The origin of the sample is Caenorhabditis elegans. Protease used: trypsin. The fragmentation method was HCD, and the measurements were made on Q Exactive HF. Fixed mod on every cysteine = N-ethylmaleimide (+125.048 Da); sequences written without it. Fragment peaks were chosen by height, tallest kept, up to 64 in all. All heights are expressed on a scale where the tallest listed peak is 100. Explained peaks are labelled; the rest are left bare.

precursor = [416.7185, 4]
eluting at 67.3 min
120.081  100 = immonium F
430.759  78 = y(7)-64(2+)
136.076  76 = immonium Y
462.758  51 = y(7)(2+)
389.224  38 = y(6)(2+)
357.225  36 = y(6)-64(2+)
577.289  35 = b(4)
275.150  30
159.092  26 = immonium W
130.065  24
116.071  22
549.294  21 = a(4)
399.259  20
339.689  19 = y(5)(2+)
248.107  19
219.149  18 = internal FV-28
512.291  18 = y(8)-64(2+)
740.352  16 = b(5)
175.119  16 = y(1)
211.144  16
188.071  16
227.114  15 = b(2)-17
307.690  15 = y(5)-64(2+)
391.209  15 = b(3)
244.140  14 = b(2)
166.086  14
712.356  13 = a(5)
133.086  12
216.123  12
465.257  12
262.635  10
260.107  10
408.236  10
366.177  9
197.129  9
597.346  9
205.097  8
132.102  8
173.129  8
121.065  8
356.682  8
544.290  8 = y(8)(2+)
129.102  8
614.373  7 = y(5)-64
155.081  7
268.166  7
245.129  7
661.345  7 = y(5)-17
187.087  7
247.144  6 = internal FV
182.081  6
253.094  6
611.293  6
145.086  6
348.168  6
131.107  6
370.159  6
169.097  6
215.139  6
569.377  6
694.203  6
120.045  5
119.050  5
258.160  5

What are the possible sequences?
SRFWYFVSM[+15.9949]LRR
Assignment confidence: confident, 99%
Other contenders: nothing close

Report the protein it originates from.
Large ribosomal subunit protein eL20 (rpl-18A, O44480), residues 45 to 56.

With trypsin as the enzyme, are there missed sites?
Yes; the enzyme missed 2, after R2 and R11.

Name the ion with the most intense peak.
At m/z 120.081 the ion is immonium F, which denotes the immonium ion of phenylalanine.

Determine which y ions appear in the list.
y1, y5, y6, y7 and y8.